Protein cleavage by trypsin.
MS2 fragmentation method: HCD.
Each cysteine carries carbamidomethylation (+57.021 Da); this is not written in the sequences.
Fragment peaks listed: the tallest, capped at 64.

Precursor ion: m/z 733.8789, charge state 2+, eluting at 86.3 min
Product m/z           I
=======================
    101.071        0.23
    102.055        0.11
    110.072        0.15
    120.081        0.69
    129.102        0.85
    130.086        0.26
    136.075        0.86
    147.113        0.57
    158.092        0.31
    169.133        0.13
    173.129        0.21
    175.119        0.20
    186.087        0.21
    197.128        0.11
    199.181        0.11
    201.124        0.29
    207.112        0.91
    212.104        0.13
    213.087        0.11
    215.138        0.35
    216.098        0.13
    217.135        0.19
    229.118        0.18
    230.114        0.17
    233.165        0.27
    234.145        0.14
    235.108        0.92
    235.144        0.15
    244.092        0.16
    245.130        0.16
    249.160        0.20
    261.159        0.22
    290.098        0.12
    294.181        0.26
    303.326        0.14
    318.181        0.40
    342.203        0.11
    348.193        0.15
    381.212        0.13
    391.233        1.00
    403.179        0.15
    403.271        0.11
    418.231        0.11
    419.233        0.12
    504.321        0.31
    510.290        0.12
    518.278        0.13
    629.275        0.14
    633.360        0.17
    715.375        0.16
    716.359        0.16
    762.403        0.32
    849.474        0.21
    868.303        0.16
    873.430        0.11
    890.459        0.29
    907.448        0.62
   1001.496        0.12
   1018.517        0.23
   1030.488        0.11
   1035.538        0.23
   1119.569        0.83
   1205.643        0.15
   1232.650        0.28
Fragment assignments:
y_1 +K 147.113
y_2 +F 294.181
y_3 +P 391.233
y_4 +L 504.321
y_5 +E 633.360
y_6 +E 762.403
y_7 +Q 890.459
y_8 +Q 1018.517
y_9 +T 1119.569
y_10 +I 1232.650
b_2 +AY 235.108
b_3 +I 348.193
y_1-H2O 129.102
y_1-NH3 130.086
y_7-NH3 873.430
y_8-NH3 1001.496
a_2 207.112
internal IT-H2O 197.128
internal TQ-H2O 212.104
internal IT 215.138
internal PF-CO 217.135
internal TQ 230.114
internal PF 245.130
immonium Q 101.071
immonium E 102.055
immonium F 120.081
immonium Y 136.075
Match: AYITQQEELPFK
Estimated confidence: very strong, 99%
Modifications: none | Molecular formula: C68H103N15O21 | Precursor mass error: -1.4 ppm | Explained intensity: 61% | Cleavages seen: 10 of 11 | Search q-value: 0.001 | Neutral mass: 1465.743 Da | Termini: one end was not made by the enzyme | Order taken from the database: A1-Y2